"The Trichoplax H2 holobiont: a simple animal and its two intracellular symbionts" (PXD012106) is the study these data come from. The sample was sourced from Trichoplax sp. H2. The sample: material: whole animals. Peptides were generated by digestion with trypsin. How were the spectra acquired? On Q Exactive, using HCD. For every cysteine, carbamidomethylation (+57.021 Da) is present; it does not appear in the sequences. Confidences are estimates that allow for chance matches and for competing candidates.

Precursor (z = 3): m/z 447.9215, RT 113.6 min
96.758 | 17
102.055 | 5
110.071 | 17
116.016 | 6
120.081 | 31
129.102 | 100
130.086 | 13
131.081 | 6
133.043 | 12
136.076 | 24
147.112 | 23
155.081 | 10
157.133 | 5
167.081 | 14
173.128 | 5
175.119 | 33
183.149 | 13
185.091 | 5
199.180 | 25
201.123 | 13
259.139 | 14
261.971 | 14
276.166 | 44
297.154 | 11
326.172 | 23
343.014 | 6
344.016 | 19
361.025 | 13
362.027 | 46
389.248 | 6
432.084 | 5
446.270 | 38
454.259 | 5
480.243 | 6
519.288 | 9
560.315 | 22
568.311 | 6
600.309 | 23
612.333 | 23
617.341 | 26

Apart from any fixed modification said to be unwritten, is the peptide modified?
No, nothing to report.

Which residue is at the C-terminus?
Arginine, written R.

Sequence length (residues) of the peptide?
13 residues in total.

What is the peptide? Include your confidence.
GTKPLDLGNGITR
Match confidence: 99%

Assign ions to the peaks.
  276.166 y2
  446.270 y4
  175.119 y1
  617.341 y6
  612.333 b6
  326.172 PLD internal
  600.309 y6-17
  560.315 y5
  259.139 y2-17
  519.288 y10-18^2
  131.081 a2
  389.248 y3

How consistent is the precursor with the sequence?
The computed m/z is 447.9210; the error is therefore +1.1 ppm.